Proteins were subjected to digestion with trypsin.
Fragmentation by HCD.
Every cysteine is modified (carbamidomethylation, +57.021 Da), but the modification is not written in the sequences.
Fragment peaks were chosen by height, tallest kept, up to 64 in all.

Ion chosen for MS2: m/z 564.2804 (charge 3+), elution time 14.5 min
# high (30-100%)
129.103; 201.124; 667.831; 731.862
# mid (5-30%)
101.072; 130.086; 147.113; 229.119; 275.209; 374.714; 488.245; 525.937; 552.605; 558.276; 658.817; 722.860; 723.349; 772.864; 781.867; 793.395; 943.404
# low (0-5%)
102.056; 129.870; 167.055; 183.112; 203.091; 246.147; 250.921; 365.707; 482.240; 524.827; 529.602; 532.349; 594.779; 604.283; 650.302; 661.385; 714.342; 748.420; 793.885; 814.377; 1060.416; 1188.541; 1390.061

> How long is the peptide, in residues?
A total of 14 residues.

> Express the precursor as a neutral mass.
A neutral mass of 1689.819 Da follows from (m/z − 1.00728) × 3.

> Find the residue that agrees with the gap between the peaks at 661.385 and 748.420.
Spacing 87.035 -> serine (S), residue mass 87.032.

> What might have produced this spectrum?
DLQGRDEQ(+0.98)SEEKKK
Match confidence: 99%
Not ruled out: none

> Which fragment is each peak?
147.113 = y1; 275.209 = y2; 532.349 = y4; 661.385 = y5; 748.420 = y6; 374.714 = y6(2+); 667.831 = y11(2+); 731.862 = y12(2+); 488.245 = y12(3+); 525.937 = y13(3+); 229.119 = b2; 814.377 = b7; 943.404 = b8; 772.864 = b13(2+); 129.103 = y1-H2O; 130.086 = y1-NH3; 365.707 = y6-H2O(2+); 722.860 = y12-H2O(2+); 723.349 = y12-NH3(2+); 201.124 = a2; 558.276 = p-H2O(3+); 101.072 = Imm-Q; 102.056 = Imm-E